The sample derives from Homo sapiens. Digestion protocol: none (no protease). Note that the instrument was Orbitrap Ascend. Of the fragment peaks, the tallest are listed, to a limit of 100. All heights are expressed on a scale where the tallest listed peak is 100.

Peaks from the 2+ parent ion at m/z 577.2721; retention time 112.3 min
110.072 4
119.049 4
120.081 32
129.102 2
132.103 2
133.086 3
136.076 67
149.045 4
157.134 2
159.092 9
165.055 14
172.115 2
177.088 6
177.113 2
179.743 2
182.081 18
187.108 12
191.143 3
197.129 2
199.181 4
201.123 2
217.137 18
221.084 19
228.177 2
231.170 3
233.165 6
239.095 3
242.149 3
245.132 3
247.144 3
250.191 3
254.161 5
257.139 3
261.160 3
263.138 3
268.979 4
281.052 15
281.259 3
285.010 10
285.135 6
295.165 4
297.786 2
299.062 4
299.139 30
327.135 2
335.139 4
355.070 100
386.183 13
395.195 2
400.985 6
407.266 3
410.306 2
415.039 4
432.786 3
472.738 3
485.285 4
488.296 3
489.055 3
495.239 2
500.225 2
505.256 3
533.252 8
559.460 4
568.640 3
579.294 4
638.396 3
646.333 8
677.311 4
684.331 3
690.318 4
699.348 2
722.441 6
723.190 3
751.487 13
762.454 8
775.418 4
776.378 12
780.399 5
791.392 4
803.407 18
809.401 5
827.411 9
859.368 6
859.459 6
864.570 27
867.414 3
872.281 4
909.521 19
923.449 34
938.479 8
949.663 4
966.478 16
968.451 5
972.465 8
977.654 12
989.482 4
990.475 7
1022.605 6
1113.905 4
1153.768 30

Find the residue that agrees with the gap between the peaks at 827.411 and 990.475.
Here the gap is 163.064, a match for tyrosine (Y) with its residue mass of 163.063.

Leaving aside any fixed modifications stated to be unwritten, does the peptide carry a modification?
No, there is none to report.

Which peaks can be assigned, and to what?
182.081 y1 +Y, 295.165 y2 +L, 579.294 y4 +HF, 827.411 y6 +TF, 990.475 y7 +Y, 327.135 b2 +YY, 972.465 b7, 809.401 y6-H2O, 299.139 a2, 386.183 int. TFH, 533.252 int. TFHF, 110.072 immonium H, 120.081 immonium F, 136.076 immonium Y

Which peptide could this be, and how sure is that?
YYTFHFLY [secure]